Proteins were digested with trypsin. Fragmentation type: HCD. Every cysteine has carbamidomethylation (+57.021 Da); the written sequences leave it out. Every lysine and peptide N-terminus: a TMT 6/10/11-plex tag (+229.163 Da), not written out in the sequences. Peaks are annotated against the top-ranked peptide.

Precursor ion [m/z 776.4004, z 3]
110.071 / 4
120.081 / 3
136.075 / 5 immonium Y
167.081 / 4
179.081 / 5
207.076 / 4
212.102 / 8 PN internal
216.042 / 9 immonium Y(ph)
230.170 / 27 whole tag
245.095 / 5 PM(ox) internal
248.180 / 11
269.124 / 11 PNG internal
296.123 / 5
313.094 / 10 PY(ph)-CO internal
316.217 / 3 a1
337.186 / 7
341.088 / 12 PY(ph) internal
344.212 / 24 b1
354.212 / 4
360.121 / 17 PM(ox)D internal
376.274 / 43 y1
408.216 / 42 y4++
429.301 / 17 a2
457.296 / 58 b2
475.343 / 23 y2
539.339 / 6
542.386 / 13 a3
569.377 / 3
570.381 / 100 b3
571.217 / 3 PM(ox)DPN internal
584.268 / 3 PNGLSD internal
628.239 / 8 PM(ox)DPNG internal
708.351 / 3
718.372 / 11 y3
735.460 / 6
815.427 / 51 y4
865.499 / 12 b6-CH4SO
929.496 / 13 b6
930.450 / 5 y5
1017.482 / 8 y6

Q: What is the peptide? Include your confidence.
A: NLIPM(ox)DPNGLSDPY(ph)VK, probability 0.99